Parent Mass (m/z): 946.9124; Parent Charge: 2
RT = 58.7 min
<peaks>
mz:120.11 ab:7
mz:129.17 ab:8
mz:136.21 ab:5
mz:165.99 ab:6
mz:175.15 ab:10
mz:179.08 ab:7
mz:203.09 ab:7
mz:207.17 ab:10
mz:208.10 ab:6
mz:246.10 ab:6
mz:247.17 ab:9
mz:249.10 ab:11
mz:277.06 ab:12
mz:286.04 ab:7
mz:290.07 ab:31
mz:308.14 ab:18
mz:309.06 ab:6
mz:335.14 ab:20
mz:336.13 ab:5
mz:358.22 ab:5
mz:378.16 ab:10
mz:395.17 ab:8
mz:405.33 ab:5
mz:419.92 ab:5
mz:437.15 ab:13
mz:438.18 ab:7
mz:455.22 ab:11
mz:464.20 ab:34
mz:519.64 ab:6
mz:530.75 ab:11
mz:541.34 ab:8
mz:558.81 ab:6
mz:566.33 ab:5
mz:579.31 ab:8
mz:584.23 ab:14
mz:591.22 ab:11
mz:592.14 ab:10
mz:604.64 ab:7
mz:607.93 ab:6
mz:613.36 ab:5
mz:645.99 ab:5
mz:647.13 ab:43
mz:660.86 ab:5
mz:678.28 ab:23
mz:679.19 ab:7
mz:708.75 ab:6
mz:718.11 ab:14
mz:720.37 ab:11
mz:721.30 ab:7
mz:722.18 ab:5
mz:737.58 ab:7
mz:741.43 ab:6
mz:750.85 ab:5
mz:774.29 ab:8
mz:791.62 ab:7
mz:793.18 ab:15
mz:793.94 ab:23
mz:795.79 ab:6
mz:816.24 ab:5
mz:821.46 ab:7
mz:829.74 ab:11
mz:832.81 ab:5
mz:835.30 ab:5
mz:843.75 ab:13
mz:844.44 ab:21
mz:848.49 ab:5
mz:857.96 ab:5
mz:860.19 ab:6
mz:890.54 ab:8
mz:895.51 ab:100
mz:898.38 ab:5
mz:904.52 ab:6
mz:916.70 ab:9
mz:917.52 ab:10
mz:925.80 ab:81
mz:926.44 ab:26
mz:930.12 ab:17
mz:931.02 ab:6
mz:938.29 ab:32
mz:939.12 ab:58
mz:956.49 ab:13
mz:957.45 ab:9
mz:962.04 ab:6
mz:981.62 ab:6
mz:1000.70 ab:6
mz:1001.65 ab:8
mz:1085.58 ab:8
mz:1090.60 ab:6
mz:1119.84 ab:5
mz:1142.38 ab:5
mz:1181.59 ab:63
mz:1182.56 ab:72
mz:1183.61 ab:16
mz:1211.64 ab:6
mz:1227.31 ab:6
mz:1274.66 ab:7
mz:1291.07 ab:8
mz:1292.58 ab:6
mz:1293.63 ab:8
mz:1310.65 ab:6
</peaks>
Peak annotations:
immonium F 120.11
immonium Y 136.21
y1 175.15
a1 179.08
b1 207.17
b2-H2O 290.07
b2 308.14
y2 335.14
b3-H2O 437.15
b3 455.22
y3 464.20
b4-H2O 566.33
y4 579.31
b4 584.23
y9++ 591.22
y5 678.28
y5 13C 679.19
precursor-H2O++ 938.29
y7 956.49
y7 13C 957.45
y9 1181.59
y10-NH3 1292.58
Peptide: (carb)-YTFEQPKYDVDEC(cam)R [highly likely, 90%]
Molecular formula: C82H117N21O29S
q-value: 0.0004
Observed mass: 1891.810 Da

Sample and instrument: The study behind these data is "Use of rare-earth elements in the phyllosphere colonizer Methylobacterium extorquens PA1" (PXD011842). Sample species: Methylorubrum extorquens PA1. Recorded for this sample: strain: PA1; material: bacterial cells. Proteins were subjected to digestion with trypsin. Fragmentation was carried out by HCD, with Orbitrap Fusion as the instrument. Low-resolution MS/MS; allow 0.5 m/z on fragment masses.